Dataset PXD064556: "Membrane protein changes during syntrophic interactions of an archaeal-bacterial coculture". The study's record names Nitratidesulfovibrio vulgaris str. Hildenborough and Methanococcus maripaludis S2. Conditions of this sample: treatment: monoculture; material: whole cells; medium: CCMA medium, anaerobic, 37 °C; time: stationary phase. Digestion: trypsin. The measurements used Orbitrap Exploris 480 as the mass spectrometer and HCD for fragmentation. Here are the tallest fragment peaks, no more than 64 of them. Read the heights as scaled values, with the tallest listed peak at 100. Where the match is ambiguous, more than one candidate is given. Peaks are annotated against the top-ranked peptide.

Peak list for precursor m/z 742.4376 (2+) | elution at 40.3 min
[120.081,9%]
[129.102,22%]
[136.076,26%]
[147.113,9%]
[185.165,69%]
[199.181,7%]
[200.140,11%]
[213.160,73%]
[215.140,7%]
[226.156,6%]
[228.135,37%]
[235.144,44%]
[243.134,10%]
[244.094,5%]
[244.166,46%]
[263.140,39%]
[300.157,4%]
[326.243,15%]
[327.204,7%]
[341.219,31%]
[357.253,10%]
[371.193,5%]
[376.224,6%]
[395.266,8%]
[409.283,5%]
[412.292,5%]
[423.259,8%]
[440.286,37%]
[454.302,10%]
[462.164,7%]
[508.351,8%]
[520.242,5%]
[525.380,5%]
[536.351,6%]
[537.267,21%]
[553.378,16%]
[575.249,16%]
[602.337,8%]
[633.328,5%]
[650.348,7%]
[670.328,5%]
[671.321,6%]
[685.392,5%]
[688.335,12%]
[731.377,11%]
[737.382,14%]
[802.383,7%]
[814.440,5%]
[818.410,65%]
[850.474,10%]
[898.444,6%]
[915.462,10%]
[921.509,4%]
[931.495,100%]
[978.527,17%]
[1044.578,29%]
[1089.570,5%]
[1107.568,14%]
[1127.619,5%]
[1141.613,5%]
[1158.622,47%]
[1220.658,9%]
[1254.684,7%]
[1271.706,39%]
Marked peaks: y1 +K (147.113); y2 +P (244.166); y3 +L (357.253); y5 +NM (602.337); y6 +E (731.377); y7 +S (818.410); y8 +L (931.495); y9 +I (1044.578); y10 +N (1158.622); y11 +L (1271.706); b2 +VI (213.160); b3 +L (326.243); b4 +N (440.286); b5 +I (553.378); b10 (1127.619); y1-18 (129.102); y2-18 (226.156); y11-17 (1254.684); b4-17 (423.259); b5-17 (536.351); a2 (185.165); a4 (412.292); a5 (525.380); int(LN-28) (200.140); int(LN) (228.135); int(EN) (244.094); int(ILN) (341.219); int(ILNI) (454.302); int(SENM) (462.164)
Proposed peptide: VILNILSENMLPK, 0.99
Molecular formula: C67H118N16O19S
Monoisotopic mass: 1482.8480 Da
Cleavages seen: 10 of 12
From protein: Glutamyl-tRNA(Gln) amidotransferase subunit D (gatD, P61400)
Protein positions: 122-134
Neutral mass: 1482.861 Da
Further peaks fit a co-eluting peptide: YVIEGALSIKDQF [z=2] - b2 (263.140); b3 (376.224); y4 (537.267); b6 (633.328); y5 (650.348); y6 (737.382); y7 (850.474); y8 (921.509); y9 (978.527); y10 (1107.568); y11 (1220.658)